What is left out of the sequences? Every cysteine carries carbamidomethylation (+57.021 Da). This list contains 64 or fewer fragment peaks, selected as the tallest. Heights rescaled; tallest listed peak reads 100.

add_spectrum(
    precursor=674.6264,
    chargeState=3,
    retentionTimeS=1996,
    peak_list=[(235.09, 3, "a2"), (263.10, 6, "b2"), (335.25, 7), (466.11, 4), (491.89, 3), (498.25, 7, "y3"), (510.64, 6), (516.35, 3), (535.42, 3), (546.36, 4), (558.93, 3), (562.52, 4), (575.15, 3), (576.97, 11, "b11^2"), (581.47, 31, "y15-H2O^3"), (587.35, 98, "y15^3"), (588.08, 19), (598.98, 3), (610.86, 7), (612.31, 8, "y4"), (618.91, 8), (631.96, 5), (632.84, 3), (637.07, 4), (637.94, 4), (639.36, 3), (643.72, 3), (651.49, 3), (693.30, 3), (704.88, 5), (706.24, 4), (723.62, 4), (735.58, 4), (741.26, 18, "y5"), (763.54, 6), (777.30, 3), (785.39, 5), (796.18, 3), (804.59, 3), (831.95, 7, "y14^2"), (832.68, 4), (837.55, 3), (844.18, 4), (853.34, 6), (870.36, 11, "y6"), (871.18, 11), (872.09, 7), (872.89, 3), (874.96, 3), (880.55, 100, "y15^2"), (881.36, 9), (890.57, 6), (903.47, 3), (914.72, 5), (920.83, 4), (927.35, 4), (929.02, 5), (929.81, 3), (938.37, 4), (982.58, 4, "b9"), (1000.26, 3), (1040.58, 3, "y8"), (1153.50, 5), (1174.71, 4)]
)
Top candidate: [+27.9949]-FSPATHPSEGLEENYCR
Probability: 0.70
Other contenders: FS[+27.9949]PATHPSEGLEENYCR (0.20)
These differ only in where the modification sits.
Source protein: Plasminogen (PLG, P00747)
Species: Homo sapiens
Precursor neutral mass: 2020.857 Da

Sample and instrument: Species sampled: Homo sapiens. Digestion of the proteins employed trypsin. Spectra were recorded on LTQ Orbitrap Elite using CID fragmentation. Expect fragment mass errors of up to 0.5 m/z.